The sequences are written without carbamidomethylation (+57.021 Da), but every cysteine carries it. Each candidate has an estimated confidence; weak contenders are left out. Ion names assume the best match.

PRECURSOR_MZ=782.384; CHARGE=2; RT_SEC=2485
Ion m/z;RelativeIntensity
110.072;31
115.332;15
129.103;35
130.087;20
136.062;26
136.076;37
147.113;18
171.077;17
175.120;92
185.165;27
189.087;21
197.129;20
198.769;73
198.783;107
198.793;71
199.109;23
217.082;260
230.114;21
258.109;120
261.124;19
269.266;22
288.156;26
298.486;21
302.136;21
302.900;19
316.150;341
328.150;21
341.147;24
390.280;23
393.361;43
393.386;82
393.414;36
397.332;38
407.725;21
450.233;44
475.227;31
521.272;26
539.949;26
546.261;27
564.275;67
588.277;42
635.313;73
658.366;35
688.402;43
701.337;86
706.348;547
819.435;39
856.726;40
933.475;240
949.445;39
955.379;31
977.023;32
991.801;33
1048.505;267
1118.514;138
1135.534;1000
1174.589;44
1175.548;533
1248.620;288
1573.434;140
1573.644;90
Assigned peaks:
175.120	y_1
189.087	a_2
217.082	b_2
288.156	a_3
316.150	b_3
450.233	y_4
521.272	y_5
635.313	y_6
706.348	y_7
819.435	y_8
933.475	y_9
1048.505	y_10
1118.514	y_11-NH3
1135.534	y_11
1248.620	y_12
Peptide: TDVISDNIANASSTR, probability 0.99
Modified residues: none
Explained intensity: 59%
Bond coverage: 11 of 14
Measured neutral mass: 1562.753 Da

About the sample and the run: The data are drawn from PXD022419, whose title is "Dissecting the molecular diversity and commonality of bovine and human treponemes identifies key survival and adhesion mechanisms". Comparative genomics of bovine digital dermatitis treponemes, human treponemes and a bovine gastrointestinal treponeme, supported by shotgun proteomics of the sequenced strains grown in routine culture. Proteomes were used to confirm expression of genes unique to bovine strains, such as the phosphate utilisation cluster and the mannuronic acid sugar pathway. Sample details: organism: Treponema phagedenis; material: cell pellet. The protein sample was treated with trypsin for digestion. The measurements were made on Q Exactive.